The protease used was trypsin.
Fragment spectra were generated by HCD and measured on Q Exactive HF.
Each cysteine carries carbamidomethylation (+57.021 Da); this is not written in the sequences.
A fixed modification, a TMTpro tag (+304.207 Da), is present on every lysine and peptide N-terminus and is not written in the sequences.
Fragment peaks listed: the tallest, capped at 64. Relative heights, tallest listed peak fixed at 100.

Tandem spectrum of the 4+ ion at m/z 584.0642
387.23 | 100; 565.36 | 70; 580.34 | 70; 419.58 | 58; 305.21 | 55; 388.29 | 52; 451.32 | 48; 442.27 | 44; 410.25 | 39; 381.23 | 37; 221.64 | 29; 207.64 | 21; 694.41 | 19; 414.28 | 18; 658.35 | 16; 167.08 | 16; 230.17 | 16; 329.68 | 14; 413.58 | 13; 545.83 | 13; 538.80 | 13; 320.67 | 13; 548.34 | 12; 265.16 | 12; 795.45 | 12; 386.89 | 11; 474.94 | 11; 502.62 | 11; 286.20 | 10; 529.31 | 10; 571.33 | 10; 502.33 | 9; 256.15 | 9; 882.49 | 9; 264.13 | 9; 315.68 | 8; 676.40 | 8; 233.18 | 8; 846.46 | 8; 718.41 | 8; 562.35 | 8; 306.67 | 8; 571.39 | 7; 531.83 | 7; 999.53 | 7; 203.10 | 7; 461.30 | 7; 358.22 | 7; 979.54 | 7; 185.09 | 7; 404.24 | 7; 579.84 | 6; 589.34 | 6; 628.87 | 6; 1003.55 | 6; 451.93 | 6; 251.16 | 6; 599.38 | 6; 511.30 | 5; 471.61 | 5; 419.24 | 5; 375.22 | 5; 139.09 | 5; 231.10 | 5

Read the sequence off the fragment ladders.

Precursor m/z = 584.0642, charge = 4+, neutral mass = 2332.228 Da.

y series (read from the C-terminus; start 19.018, water plus a proton):
y1 451.32: +432.30 = K(+304.21)
y2 565.36: +114.04 = N
y3 694.41: +129.05 = E
y4 795.45: +101.04 = T
y5 882.49: +87.04 = S
y6 979.54: +97.05 = P
Step from the final y ion to the whole peptide (MH+): 1353.69 = unidentified residues

For the b series, read from the N-terminus and start from a proton (1.007):
b1 442.27: +441.26 = H with the terminal +304.21
b2 529.31: +87.04 = S
b3 658.35: +129.04 = E

Between the cleavages of b 658.35 and y 979.54, by the precursor mass: 696.35 = unidentified residues

Result: HSE{696.35}PSTENK, incomplete where a mass is shown.

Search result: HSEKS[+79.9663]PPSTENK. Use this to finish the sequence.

Gap 696.35 -> K[+304.2071]S[+79.9663]P (696.353)
The peptide's calculated mass is 2332.225 Da.

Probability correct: 0.99
Assigned peaks: y1 451.32, y2 565.36, y3 694.41, y4 795.45, y5 882.49, y6 979.54, y7++ 538.80, b1 442.27, b1++ 221.64, b2 529.31, b2++ 265.16, b3 658.35, b3++ 329.68, b4++ 545.83, y2-NH3 548.34, y3-H2O 676.40, b2-H2O 511.30, b2-H2O++ 256.15, b3-H2O++ 320.67, b5-H3PO4++ 580.34, b6-H3PO4++ 628.87, a1 414.28, internal-PS-H2O 167.08, internal-PS 185.09, internal-TE-CO 203.10, internal-TE 231.10, internal-EK 562.35, intact tag 305.21